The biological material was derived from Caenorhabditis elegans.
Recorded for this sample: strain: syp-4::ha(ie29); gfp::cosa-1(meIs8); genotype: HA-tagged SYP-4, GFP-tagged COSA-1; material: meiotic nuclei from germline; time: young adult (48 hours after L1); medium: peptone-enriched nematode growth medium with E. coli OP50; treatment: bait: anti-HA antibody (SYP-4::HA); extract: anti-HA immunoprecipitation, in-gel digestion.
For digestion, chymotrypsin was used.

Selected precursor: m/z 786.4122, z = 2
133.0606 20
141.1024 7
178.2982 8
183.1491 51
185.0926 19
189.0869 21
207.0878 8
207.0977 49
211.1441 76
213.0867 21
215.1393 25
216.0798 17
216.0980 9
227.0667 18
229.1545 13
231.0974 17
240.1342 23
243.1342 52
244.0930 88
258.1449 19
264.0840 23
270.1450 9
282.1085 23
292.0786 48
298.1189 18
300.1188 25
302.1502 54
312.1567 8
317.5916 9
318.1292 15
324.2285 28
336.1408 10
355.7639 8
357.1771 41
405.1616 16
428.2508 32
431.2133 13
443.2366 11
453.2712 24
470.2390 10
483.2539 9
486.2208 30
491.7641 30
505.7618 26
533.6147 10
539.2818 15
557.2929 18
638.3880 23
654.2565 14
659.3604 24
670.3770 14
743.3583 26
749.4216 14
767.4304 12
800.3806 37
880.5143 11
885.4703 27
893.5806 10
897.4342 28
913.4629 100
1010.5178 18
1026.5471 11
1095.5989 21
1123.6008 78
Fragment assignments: 189.09 y2-H2O, 207.10 y2, 216.10 a2, 227.07 b2-NH3, 244.09 b2, 318.13 y3-H2O, 324.23 internal IPI, 336.14 y3, 357.18 b3, 428.25 internal KEGI, 431.21 y4-H2O, 453.27 internal PIIE, 486.22 b4, 505.76 b9 2+, 659.36 y6, 743.36 b6, 800.38 b7, 885.47 a8, 913.46 b8, 1010.52 b9, 1095.60 a10, 1123.60 b10
First choice: DQLEKEGIPIIETS
ID confidence: 99%
Close rivals: none in contention
Chemical formula: C68H114N16O26
Calculated monoisotopic mass: 1570.8090 Da
Mass error: +0.5 ppm
Bond coverage: 10 of 13
Specificity: one end was not made by the enzyme
Residues whose order the peaks leave open: D1-Q2, K5-E6, T13-S14